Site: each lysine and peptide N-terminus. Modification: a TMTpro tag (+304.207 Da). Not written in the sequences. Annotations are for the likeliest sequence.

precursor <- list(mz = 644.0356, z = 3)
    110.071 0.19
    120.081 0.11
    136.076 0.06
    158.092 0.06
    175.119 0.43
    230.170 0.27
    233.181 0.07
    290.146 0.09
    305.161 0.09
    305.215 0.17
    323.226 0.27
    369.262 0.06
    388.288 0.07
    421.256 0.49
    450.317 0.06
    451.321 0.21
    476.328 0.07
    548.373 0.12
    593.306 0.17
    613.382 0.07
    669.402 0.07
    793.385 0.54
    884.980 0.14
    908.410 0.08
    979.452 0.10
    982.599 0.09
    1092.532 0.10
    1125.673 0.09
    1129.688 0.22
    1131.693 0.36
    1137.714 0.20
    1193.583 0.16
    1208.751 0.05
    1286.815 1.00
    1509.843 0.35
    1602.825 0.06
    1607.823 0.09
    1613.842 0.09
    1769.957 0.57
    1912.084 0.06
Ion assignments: immonium F at 120.08, y1-17 at 158.09, y1 at 175.12, y2-17 at 305.16, whole tag at 305.22, b1^2+ at 369.26, y3 at 421.26, b3^2+ at 476.33, y5 at 593.31, b7^2+ at 669.40, y7 at 793.39, y8 at 908.41, y9 at 979.45, y10 at 1092.53, b5 at 1137.71, y11 at 1193.58, b6 at 1208.75, b9 at 1509.84
Interpretation: KTLADAEGDVFR
Conf.: 99%
PTMs: only the fixed ones; Precursor error: +1.7 ppm; Organism: Mus musculus; Peptide ends: one end was not made by the enzyme; Residues the ladder does not order: G8-D9, V10-F11

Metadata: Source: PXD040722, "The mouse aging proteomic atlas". Derived from Mus musculus. The sample: strain: C57BL/6J; genotype: wild type; mixed in run: ages 6, 15, 24 and 30 months. Protease: trypsin. Instrument: Orbitrap Fusion Lumos.